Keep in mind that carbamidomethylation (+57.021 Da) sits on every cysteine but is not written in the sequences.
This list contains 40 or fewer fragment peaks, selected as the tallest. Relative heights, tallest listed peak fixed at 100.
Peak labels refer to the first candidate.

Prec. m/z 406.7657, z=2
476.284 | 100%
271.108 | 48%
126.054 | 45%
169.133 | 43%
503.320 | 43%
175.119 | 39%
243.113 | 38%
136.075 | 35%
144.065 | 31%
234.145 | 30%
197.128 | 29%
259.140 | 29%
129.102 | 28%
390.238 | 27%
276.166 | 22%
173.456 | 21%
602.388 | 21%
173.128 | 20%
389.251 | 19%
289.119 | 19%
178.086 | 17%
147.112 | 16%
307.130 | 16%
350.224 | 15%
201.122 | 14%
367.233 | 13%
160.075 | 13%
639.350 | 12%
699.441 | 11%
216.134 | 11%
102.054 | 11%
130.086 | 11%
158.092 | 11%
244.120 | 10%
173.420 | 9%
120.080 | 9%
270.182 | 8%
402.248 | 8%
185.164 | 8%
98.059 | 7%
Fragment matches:
ion	m/z
y(1)	147.112
y(2)	234.145
y(4)	390.238
y(5)	503.320
y(6)	602.388
y(7)	699.441
y(7)^2+	350.224
y(1)-H2O	129.102
y(1)-NH3	130.086
y(2)-H2O	216.134
internal VIG	270.182
internal PVIG	367.233
Plausible peptides: {"IPVIGVSK": "99%"}
Chemical formula: C38H69N9O10 | Error: +0.1 ppm | Bond coverage: 6 of 7 | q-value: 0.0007 | Protein match: Putative NADH oxidase (HMPREF0397_0612, D5RBM7) | Protein's organism: Fusobacterium nucleatum | Residues the ladder does not order: G5-V6

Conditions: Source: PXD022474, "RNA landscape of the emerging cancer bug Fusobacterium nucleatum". Organism(s): Fusobacterium nucleatum subsp. nucleatum ATCC 23726. Recorded for this sample: strain: ATCC 23726. Digestion of the proteins employed trypsin. Mass spectrometer Orbitrap Fusion, fragmentation HCD.